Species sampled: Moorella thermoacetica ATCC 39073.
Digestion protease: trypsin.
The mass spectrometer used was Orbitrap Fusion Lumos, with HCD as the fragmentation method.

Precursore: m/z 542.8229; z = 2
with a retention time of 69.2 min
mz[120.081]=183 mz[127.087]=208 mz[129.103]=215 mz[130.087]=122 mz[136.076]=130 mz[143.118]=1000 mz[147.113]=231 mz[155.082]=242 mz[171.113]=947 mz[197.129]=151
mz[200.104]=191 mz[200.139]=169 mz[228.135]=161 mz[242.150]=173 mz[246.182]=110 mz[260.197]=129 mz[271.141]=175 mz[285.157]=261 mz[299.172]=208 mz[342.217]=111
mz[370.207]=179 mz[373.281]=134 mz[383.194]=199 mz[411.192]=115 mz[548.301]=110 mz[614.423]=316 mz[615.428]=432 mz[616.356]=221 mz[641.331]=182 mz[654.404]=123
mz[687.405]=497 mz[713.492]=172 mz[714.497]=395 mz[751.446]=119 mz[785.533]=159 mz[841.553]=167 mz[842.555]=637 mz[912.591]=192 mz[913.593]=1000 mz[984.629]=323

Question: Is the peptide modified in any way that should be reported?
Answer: Modifications to report: none.

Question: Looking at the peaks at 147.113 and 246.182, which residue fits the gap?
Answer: Observed difference: 99.069. Matching residue: valine (V). Residue mass: 99.068.

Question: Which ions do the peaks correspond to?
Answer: 147.113 -> y1 +K, 246.182 -> y2 +V, 687.405 -> y7, 171.113 -> b2 +GI, 285.157 -> b3 +N, 129.103 -> y1-H2O, 130.087 -> y1-NH3, 143.118 -> a2, 228.135 -> AGV internal, 242.150 -> IAG internal, 299.172 -> NIA internal

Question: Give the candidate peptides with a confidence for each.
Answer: {"GINIAGVVDVK": 0.99}

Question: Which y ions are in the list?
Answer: y1, y2 and y7.

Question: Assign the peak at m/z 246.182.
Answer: What appears at m/z 246.182 is y2, namely the last 2 residues (VK), charge 1+.